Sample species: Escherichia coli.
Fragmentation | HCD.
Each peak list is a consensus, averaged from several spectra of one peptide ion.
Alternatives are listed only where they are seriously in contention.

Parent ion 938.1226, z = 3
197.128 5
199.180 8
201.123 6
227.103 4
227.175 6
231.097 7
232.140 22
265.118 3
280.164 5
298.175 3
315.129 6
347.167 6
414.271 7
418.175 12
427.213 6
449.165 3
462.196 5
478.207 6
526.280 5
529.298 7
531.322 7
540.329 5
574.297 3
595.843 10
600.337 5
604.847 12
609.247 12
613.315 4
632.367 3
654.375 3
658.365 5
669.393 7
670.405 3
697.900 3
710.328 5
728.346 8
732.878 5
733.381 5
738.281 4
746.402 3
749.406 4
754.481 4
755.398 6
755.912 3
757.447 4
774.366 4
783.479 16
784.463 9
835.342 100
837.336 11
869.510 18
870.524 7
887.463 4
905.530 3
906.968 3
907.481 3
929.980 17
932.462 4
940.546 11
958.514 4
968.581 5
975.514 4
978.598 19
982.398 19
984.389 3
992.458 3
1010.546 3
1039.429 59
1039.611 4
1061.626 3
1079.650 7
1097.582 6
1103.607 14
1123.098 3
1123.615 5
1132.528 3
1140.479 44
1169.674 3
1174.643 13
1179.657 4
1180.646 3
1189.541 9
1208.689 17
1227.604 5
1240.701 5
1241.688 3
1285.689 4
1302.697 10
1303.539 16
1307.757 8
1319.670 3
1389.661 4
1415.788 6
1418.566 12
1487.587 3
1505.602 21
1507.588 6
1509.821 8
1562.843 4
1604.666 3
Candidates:
1) LLAEK[Carbamidomethyl]GLPVTEVSDYTGFPEMMDGR [uncertain]
2) LLAE[Carbamidomethyl]KGLPVTEVSDYTGFPEMMDGR [outside chance]
The site of the modification is ambiguous.
From protein: Bifunctional purine biosynthesis protein PurH (purH, P15639)
Location: 43-67
Organism: Escherichia coli
Matched peaks (first sequence): y2 = 232.140, y3 = 347.167, y4 = 478.207, y5 = 609.247, y6 = 738.281, y7 = 835.342, y7 2+ = 418.175, y8 = 982.398, y9 = 1039.429, y10 = 1140.479, y11 = 1303.539, y12 = 1418.566, y13 = 1505.602, y14 = 1604.666, b2 = 227.175, b6 = 669.393, b9 = 978.598, b10 = 1079.650, b10 2+ = 540.329, b11 = 1208.689, b11 2+ = 604.847, b12 = 1307.757, b12 2+ = 654.375, b13 2+ = 697.900, b14 = 1509.821, b16 2+ = 887.463, y4-NH3 2+ = 231.097, y13-H2O = 1487.587, b5-NH3 2+ = 298.175, b10-H2O = 1061.626, b10-H2O 2+ = 531.322, b11-H2O 2+ = 595.843, b14-H2O 2+ = 746.402, b17-H2O 2+ = 906.968, a2 = 199.180, PV internal = 197.128, VT internal = 201.123, PE internal = 227.103, YT internal = 265.118, PVTE internal = 427.213, PVTEV internal = 526.280, PVTEVS internal = 613.315, b6 13C = 670.405, b17-H2O 2+ 13C = 907.481